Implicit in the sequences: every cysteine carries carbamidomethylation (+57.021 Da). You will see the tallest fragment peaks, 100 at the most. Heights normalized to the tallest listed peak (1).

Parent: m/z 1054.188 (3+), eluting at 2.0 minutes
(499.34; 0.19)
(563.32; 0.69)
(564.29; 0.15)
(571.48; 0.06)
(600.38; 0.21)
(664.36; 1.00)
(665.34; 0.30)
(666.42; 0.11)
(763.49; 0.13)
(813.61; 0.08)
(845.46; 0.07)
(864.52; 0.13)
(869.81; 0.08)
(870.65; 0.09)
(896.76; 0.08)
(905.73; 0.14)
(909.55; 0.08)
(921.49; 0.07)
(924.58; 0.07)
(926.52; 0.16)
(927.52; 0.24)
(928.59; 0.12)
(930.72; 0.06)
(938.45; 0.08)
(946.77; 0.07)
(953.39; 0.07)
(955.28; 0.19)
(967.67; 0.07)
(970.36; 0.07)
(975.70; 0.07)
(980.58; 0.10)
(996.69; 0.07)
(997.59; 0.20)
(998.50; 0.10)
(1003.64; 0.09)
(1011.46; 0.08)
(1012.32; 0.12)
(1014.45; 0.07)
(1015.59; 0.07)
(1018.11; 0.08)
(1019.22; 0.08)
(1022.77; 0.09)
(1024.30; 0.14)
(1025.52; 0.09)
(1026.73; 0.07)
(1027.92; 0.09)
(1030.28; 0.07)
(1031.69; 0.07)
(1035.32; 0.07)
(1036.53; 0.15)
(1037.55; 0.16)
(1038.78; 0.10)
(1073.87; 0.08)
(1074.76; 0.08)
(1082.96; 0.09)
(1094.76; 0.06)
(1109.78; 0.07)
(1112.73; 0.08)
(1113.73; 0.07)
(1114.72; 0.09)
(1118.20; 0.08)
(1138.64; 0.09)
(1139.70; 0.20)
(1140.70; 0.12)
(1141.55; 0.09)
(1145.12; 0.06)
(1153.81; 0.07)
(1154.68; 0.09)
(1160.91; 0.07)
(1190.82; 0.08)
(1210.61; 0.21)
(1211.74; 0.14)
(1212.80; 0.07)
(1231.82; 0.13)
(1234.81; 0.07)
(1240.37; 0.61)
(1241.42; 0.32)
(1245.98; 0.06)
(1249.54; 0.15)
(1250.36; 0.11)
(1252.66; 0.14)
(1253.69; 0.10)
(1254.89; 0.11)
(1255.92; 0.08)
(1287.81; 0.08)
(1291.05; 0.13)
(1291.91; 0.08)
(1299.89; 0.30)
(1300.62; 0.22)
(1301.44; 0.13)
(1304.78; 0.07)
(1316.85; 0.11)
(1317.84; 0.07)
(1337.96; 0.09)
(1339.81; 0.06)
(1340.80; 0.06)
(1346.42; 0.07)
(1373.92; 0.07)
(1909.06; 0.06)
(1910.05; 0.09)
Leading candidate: NLEITQNLAGGVENTLAAVLDCTVTPM(ox)GSR - 99%
Chemical formula: C131H222N38O48S2 | Monoisotopic mass: 3159.5540 Da | Bonds covered: 15 of 29 | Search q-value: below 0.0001 | Observed mass: 3159.542 Da | Order not shown by the fragments: N1-I4, G10-V12, N14-A18, D21-C22, P26-R30
Assignments: 664.36 y6, 563.32 y5, 1240.37 b24-H2O++, 665.34 y6 isotope, 1299.89 b25++, 1210.61 b12, 997.59 b9, 955.28 b19++, 926.52 b8, 1037.55 b10-NH3, 564.29 y5 isotope, 1036.53 b10-H2O, 905.73 b18++, 1252.66 y11, 1211.74 b12 isotope, 763.49 y7, 1231.82 y24++, 864.52 y8, 980.58 b9-NH3, 1253.69 y11 isotope, 998.50 b9 isotope, 1082.96 y21++, 1118.20 y22++, 1011.46 b20++, 813.61 b7, 909.55 b8-NH3, 1190.82 b23-H2O++, 845.46 y16-H2O++, 1346.42 y26++, 1339.81 b13, 1909.06 b19, 571.48 b5, 1340.80 b13 isotope

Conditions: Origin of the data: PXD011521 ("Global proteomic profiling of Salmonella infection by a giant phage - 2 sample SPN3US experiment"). The proteins were cleaved with trypsin. Source instrument: LTQ Orbitrap Velos. The fragment scans are low resolution (about ±0.5 m/z).